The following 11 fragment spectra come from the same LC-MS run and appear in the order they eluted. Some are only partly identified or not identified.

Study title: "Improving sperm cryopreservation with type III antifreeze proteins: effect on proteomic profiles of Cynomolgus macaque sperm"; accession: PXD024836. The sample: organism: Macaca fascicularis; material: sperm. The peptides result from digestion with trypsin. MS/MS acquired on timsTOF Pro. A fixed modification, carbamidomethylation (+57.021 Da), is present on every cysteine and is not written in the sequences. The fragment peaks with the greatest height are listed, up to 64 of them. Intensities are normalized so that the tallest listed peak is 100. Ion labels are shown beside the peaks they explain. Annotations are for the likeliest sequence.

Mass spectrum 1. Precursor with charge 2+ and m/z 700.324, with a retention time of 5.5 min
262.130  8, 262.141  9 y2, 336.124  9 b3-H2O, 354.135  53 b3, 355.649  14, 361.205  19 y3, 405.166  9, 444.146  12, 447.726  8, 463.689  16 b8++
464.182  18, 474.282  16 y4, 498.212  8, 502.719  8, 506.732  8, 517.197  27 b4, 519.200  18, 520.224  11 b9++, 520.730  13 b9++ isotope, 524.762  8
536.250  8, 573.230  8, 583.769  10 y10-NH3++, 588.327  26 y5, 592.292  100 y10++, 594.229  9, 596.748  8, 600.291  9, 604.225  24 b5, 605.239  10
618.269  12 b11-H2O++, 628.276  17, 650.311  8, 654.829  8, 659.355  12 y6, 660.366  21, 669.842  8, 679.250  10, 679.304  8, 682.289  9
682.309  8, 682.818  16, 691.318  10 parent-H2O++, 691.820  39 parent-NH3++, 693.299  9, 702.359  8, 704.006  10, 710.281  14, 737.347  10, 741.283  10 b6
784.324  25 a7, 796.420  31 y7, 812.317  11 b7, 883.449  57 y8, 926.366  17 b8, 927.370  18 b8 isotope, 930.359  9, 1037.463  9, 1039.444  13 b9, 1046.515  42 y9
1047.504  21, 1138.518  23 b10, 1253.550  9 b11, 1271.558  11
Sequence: TDHYSHANLVDK
Match confidence: 99%
Alternative assignments: -
Theoretical neutral mass: 1398.6528 Da

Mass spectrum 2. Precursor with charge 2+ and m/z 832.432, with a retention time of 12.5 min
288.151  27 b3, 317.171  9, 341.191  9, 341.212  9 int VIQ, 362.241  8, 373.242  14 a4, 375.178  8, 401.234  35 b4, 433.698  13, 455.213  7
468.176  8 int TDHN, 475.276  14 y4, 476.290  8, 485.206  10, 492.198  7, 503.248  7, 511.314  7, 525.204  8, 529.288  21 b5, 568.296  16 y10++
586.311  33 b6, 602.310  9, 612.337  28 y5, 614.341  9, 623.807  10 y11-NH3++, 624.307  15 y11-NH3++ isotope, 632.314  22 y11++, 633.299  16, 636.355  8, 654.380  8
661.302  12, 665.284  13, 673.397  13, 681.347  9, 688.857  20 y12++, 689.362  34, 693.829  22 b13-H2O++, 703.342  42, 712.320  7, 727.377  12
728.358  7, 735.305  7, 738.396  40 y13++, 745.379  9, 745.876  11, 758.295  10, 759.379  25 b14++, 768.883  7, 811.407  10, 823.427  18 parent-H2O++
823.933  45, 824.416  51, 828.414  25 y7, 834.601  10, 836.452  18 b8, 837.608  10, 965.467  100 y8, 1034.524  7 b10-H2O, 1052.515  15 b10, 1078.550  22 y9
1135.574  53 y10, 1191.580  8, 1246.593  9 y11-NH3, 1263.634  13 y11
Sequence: TSVIQGIHTDHNTLK
Match confidence: 99%
Alternative assignments: -
Theoretical neutral mass: 1662.8689 Da

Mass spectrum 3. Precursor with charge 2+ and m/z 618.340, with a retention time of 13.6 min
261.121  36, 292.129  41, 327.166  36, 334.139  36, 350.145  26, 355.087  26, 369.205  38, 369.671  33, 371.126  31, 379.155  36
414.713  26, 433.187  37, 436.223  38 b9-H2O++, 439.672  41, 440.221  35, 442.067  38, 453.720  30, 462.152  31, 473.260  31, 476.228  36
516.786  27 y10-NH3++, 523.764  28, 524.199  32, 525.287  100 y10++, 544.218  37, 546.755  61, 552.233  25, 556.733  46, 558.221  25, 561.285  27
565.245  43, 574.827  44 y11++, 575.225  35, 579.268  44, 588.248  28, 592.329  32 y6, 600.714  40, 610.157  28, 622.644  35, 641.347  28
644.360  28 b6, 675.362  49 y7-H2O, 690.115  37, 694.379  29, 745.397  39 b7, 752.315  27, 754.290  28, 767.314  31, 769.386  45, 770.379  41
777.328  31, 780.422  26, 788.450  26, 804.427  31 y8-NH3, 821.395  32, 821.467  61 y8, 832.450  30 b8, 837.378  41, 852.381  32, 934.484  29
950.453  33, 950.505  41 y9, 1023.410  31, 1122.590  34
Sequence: SVVEKTTSGISK
Match confidence: 99%
Alternative assignments: -
Theoretical neutral mass: 1234.6769 Da

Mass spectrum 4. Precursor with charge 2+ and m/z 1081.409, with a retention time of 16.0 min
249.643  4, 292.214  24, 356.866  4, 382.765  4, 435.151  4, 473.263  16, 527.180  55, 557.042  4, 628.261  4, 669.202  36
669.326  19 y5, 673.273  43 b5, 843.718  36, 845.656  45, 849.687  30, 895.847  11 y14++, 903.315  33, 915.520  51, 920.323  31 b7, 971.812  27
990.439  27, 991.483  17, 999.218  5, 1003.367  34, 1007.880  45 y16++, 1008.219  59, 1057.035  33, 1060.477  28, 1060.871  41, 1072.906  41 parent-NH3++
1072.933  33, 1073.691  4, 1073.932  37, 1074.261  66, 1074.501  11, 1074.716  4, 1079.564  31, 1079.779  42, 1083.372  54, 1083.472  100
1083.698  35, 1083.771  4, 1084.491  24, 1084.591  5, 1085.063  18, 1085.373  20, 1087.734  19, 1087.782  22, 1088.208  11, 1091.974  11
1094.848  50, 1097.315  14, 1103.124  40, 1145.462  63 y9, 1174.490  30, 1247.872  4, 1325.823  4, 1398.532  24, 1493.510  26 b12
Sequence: FHSDWCSPSNCDEIHDR
Match confidence: 90%
Alternative assignments: -
Theoretical neutral mass: 2160.8378 Da

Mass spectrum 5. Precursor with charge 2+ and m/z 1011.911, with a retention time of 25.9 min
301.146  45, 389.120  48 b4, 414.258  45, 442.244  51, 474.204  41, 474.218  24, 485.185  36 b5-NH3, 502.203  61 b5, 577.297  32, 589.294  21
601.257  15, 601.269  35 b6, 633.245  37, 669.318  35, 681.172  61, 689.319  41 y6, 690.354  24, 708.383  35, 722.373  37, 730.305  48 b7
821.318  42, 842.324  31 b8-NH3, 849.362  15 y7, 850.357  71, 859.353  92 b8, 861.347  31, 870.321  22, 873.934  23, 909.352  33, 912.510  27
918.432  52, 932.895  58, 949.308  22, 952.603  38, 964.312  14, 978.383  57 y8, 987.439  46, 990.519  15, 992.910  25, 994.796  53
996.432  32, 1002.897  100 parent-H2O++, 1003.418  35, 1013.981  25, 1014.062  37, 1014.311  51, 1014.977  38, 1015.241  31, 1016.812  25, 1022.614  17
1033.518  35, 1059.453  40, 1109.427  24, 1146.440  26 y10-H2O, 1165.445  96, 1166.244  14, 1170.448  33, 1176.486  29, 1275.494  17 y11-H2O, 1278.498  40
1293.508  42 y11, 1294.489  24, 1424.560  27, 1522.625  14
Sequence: CGNGIVEEGEECDCGPLK
Match confidence: 90%
Alternative assignments: -
Theoretical neutral mass: 2021.8129 Da

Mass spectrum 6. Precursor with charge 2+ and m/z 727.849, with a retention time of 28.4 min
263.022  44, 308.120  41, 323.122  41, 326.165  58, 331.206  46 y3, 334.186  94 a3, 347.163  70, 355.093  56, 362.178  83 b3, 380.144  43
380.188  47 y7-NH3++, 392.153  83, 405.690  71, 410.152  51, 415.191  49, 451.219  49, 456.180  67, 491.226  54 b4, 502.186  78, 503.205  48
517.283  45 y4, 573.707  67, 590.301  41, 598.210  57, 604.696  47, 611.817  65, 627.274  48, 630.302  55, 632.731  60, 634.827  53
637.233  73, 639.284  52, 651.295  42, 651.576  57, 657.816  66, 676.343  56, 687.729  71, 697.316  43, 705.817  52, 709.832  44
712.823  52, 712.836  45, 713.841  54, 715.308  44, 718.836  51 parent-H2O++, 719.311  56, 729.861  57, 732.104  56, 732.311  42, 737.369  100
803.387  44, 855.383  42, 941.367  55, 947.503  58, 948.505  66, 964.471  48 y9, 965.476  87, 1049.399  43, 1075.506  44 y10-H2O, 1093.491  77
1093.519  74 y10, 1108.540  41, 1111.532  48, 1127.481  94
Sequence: [Gln->pyro-Glu]-QHIETSTTGWVGR
Match confidence: 90%
Alternative assignments: -
Theoretical neutral mass: 1453.6950 Da

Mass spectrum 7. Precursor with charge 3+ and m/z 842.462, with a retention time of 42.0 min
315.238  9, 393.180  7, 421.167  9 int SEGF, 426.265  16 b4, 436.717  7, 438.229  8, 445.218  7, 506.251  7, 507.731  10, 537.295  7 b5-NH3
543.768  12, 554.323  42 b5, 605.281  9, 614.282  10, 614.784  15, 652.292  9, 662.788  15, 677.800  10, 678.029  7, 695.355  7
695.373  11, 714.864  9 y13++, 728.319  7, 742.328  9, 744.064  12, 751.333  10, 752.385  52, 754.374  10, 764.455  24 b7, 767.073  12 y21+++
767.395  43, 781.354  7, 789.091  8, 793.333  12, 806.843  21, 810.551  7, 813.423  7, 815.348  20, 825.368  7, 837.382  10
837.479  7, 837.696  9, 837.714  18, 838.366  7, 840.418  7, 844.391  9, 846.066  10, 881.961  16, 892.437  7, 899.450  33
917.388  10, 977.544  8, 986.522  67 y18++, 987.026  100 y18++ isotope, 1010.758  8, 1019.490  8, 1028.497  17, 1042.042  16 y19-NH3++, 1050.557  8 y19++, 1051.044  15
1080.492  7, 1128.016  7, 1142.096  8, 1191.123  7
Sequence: LLAQQPLPVHQPHSLVSEGFTVK
Match confidence: 60%
Alternative assignments: -

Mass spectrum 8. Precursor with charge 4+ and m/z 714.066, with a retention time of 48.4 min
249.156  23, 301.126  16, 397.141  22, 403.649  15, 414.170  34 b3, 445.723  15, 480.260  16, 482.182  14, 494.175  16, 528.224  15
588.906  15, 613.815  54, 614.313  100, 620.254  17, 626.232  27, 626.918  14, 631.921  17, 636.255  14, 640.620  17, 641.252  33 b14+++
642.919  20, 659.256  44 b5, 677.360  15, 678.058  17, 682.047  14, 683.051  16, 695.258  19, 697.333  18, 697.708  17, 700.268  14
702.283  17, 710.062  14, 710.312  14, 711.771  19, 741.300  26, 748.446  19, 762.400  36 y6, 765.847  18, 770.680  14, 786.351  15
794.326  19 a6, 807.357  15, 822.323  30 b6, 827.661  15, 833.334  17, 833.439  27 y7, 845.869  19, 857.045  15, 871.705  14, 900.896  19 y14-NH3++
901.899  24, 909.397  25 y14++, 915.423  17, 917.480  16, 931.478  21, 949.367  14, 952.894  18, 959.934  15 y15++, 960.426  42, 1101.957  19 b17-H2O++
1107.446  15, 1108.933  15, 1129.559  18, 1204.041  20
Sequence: EHFMNYLTQCHCYHVAEFELPK
Match confidence: 90%
Alternative assignments: -
Theoretical neutral mass: 2852.2509 Da

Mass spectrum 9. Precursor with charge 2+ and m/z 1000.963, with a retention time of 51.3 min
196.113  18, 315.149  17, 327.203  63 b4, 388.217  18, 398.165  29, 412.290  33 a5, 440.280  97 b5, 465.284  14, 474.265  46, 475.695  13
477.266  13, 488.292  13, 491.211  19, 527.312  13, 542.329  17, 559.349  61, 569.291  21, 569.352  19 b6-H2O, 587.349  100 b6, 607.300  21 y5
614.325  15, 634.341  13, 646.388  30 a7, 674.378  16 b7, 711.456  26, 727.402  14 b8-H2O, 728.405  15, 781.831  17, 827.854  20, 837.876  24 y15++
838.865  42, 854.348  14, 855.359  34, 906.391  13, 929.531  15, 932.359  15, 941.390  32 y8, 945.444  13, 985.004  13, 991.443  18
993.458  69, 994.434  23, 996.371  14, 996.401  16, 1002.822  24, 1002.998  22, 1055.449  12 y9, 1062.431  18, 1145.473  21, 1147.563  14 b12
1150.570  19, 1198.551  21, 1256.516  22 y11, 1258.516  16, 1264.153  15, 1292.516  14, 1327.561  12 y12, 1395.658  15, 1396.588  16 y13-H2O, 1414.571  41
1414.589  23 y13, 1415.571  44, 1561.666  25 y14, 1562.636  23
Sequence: GGLVLFSANSNSSCMELSK
Match confidence: 90%
Alternative assignments: -
Theoretical neutral mass: 1999.9343 Da

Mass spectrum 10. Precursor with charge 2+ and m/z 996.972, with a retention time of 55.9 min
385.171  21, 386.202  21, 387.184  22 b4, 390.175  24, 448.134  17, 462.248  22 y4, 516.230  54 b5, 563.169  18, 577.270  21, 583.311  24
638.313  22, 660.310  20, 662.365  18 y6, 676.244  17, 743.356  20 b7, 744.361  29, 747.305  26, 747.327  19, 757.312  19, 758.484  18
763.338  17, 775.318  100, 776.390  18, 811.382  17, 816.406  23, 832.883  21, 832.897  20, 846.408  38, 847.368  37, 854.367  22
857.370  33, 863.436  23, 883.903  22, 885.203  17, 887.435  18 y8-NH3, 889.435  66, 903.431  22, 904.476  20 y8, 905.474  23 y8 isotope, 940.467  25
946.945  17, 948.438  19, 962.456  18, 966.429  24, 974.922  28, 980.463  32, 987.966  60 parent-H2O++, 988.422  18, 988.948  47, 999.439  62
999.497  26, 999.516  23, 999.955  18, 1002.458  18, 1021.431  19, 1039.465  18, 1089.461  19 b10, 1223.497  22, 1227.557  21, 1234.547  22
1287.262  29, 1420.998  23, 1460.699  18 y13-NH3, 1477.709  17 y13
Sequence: DTLGELNTMNNQLSDLSK
Match confidence: 90%
Alternative assignments: -
Theoretical neutral mass: 1991.9470 Da

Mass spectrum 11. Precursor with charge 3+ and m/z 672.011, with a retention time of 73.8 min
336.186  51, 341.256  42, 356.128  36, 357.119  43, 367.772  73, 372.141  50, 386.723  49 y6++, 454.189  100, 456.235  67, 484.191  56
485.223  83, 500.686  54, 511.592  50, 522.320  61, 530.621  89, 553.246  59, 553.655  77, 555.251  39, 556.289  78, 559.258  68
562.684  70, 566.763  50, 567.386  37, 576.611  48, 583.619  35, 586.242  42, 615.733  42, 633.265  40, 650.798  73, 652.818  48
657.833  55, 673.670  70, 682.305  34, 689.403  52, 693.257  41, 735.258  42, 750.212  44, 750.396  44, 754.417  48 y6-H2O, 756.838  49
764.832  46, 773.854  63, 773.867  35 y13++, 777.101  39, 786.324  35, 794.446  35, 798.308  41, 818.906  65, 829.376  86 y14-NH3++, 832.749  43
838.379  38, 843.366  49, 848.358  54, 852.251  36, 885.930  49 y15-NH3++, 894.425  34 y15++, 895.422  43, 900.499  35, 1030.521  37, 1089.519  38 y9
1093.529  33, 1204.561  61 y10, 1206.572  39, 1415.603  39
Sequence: LILQNEVDGMEHIFDIK
Match confidence: 90%
Alternative assignments: -
Theoretical neutral mass: 2013.0241 Da